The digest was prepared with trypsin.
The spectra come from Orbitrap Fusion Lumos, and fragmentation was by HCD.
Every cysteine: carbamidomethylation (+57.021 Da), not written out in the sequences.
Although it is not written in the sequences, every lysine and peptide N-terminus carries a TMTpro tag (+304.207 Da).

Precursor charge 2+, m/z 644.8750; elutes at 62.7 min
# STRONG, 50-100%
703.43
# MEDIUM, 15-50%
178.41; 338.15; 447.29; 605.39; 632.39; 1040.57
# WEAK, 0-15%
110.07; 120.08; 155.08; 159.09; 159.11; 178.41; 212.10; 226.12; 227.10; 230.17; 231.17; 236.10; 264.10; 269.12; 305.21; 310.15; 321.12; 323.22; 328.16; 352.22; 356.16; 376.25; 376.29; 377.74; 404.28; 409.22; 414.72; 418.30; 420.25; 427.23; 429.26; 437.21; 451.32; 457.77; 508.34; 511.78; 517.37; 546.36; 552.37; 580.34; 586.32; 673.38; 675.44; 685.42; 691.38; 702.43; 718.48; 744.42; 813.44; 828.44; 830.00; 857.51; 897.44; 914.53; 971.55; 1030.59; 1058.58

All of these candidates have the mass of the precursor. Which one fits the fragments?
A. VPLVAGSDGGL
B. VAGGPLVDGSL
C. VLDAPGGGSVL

C; VLDAPGGGSVL.

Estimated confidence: 99%
Fragment assignments:
y_2 231.17
y_7 586.32
b_1 404.28
b_2 517.37
b_3 632.39
b_4 703.43
b_6 857.51
b_7 914.53
b_8 971.55
b_9 1058.58
b_4-H2O 685.42
b_9-H2O 1040.57
a_1 376.29
a_4 675.44
a_9 1030.59
int(PG) 155.08
int(PGG) 212.10
int(APG) 226.12
int(PGGG) 269.12
int(PGGGS) 356.16
cleaved tag 305.21